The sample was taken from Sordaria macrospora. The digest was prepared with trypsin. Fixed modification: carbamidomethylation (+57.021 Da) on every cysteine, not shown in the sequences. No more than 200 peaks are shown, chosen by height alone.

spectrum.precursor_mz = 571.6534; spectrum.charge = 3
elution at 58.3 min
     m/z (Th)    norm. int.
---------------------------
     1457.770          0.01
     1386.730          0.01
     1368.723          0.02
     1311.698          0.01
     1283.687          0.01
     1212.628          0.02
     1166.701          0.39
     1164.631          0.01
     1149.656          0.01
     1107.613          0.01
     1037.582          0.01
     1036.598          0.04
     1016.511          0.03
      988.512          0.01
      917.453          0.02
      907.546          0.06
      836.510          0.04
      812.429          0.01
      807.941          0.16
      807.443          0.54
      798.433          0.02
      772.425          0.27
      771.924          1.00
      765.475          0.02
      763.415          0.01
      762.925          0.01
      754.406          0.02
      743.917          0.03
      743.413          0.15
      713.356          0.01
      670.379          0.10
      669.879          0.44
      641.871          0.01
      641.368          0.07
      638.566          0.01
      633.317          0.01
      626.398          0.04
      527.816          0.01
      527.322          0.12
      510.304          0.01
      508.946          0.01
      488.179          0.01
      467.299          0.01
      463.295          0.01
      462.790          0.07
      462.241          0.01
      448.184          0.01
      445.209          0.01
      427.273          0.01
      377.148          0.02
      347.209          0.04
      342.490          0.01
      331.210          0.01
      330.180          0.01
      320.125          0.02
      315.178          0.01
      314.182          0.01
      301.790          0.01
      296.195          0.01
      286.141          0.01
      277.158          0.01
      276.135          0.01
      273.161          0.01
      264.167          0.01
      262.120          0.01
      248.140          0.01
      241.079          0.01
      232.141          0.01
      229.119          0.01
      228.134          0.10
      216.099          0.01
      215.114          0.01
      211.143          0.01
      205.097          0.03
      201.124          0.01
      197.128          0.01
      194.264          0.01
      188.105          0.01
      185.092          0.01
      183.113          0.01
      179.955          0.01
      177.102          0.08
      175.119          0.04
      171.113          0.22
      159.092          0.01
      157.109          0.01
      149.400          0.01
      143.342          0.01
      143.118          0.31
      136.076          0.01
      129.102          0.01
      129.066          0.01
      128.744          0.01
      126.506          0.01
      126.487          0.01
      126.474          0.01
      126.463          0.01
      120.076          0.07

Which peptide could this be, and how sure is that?
VAGFGDLEAARVPVVGR
Estimated confidence: confident, 99%

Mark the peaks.
771.924  y15 2+
807.443  y16 2+
669.879  y13 2+
1166.701  y11
143.118  a2
772.425  y15 2+ iso1
171.113  b2
807.941  y16 2+ iso1
743.413  y14 2+
228.134  b3
670.379  y13 2+ iso1
177.102  int(GF-CO)
641.368  y12 2+
462.790  y9 2+
907.546  y9-NH3
175.119  y1
836.510  y8-NH3
626.398  y6
1036.598  y10-NH3
205.097  int(GF)
743.917  y14 2+ iso1
765.475  y7-NH3
798.433  y16-H2O 2+
377.148  int(GFGD)
320.125  int(FGD)
215.114  y2-NH3
763.415  y15-NH3 2+
641.871  y12 2+ iso1
232.141  y2
314.182  y3-NH3
331.210  y3
762.925  y15-H2O 2+
510.304  y5-NH3
276.135  int(AGF)
463.295  y9 2+ iso1
1283.687  b13
262.120  int(GFG)
427.273  y8 2+
129.066  int(AG)
286.141  int(GDL)
197.128  int(VP)
296.195  int(VPV)
201.124  int(DL-CO)
264.167  y5 2+
229.119  int(DL)
157.109  y1-H2O

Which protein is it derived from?
Aldolase (SMACR_07611, A0A8S9A0F1), residues 295 to 311.

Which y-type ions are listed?
y1, y2, y3, y5, y6, y8, y9, y11, y12, y13, y14, y15 and y16.

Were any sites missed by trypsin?
Yes; the enzyme missed 1, after R11.